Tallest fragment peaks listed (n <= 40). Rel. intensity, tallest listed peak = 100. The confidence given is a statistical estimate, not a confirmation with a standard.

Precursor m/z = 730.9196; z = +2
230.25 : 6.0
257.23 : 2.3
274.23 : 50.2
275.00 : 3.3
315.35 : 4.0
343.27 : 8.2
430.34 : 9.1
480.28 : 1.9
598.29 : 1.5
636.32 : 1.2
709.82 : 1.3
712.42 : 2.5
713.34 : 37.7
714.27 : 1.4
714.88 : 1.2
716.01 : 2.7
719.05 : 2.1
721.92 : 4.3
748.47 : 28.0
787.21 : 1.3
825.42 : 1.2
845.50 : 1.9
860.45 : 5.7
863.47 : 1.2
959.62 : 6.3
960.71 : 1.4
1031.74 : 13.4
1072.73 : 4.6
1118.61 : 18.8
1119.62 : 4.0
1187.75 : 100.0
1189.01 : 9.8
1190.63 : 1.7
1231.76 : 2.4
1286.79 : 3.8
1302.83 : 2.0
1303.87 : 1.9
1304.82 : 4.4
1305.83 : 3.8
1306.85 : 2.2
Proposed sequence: [TMT6plex]-ISPADFVLDVR (confidence 99%)
Molecular formula: C64[13C]4H110N15[15N]O19 | Calculated monoisotopic mass: 1459.8238 Da | Precursor mass error: +0.6 ppm | Bonds covered: 8 of 10 | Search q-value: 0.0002 | Measured neutral mass: 1459.825 Da | Order not fixed by the main ion series: P3-D5
What each peak is: [(257.23, "y2-17"), (274.23, "y2"), (315.35, "a1"), (343.27, "b1"), (430.34, "b2"), (713.34, "b5"), (714.27, "b5 isotope"), (721.92, "parent-18^2"), (748.47, "y6"), (845.50, "y7-18"), (860.45, "b6"), (959.62, "b7"), (960.71, "b7 isotope"), (1031.74, "y9"), (1072.73, "b8"), (1118.61, "y10"), (1119.62, "y10 isotope"), (1187.75, "b9"), (1286.79, "b10")]

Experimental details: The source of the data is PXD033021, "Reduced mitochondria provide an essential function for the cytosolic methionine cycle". Sample origin: Paratrimastix pyriformis. Sample details: material: cells; tmt channels: differential centrifugation subcellular fractions (LOPIT). Digestion was done with trypsin. Mass spectrometer Orbitrap Fusion, fragmentation CID. The fragment scans are low resolution (about ±0.5 m/z).